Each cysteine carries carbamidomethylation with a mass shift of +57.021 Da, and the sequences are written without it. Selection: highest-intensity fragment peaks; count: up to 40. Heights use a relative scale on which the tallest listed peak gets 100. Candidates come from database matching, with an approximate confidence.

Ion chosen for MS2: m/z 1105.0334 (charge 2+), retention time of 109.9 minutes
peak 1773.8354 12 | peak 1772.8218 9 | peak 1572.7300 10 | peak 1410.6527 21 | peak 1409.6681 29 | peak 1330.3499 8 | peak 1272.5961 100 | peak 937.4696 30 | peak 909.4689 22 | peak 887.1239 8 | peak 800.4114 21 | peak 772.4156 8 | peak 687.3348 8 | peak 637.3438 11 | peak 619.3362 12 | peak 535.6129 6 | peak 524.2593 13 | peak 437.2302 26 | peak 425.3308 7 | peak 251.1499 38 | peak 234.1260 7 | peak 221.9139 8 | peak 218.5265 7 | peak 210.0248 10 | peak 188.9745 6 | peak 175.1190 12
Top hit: LHWSLYHPGASEQEWAAAR, 90%
Mods: none
Elemental formula: C101H141N29O28
Monoisotopic mass: 2208.0501 Da
Bonds covered: 7 of 18
Source protein: Uncharacterized protein (LtaPh_2209500, A0A640KGX4)
Residues: 946-964
Species: Leishmania tarentolae
Neutral mass: 2208.052 Da
Residues whose order the peaks leave open: L1-H2, P8-A18
Fragment ions:
1272.5961  y12+
251.1499  b2+
937.4696  b7+
1409.6681  y13+
437.2302  b3+
909.4689  a7+
800.4114  b6+
524.2593  b4+
619.3362  b5-H2O+
175.1190  y1+
1773.8354  y16+ iso1
637.3438  b5+
1572.7300  y14+
1772.8218  y16+
772.4156  a6+

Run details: Species in the dataset: Leishmania tarentolae and Trypanosoma cruzi cruzi. The peptides come from proteins digested with trypsin. Which instrument? Q Exactive.